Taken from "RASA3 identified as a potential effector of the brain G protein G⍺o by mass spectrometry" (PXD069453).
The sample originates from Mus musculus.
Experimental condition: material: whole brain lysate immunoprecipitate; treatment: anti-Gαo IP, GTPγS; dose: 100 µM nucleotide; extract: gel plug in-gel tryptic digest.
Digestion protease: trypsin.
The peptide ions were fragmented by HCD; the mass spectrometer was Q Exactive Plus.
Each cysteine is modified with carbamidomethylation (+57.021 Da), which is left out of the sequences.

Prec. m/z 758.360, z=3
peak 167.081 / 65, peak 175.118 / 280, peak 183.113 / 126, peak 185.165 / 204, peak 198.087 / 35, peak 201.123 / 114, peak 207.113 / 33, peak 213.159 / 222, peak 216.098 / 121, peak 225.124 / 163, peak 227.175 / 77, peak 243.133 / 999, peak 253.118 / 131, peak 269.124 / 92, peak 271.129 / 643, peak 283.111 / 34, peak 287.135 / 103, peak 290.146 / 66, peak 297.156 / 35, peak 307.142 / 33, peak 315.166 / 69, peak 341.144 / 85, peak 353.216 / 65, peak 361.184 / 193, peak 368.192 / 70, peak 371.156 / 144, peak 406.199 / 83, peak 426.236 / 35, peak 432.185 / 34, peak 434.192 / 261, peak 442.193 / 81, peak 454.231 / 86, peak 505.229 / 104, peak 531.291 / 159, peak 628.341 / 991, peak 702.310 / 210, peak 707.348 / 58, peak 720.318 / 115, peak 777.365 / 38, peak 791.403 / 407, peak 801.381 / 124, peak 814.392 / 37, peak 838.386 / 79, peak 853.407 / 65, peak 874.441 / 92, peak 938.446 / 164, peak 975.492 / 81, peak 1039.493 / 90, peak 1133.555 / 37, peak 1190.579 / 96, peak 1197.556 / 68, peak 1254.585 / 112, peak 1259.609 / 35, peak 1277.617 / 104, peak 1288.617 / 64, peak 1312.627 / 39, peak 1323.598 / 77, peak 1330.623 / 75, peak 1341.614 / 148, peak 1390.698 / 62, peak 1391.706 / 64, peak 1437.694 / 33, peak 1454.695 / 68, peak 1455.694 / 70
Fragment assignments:
175.118: y1
290.146: y2
361.184: y3
531.291: y5
628.341: y6
791.403: y7
938.446: y8
1039.493: y9
1197.556: y11
1254.585: y12
1341.614: y13
1454.695: y14
271.129: b2
434.192: b3
505.229: b4
720.318: b6
1133.555: b11
874.441: y8-CH4SO
975.492: y9-CH4SO
1190.579: y12-CH4SO
1277.617: y13-CH4SO
1323.598: y13-H2O
1390.698: y14-CH4SO
253.118: b2-H2O
702.310: b6-H2O
801.381: b7-H2O
243.133: a2
406.199: a3
183.113: TV-H2O internal
185.165: VL-CO internal
198.087: NT-H2O internal
201.123: TV internal
213.159: VL internal
216.098: NT internal
269.124: ANT-H2O internal
287.135: ANT internal
297.156: NTV-H2O internal
315.166: NTV internal
454.231: PGIAD internal
1391.706: y14-CH4SO isotope
1455.694: y14 isotope
ID: [Acetyl]-DLYANTVLSGGTTM[Oxidation]YPGIADR
Estimated confidence: 0.45
Also possible: [Acetyl]-DLYANTVLSGGTTM[Oxidation]YPGLADR, 0.45; none of these, 0.10
Leucine and isoleucine cannot be told apart here.
Neutral mass: 2272.058 Da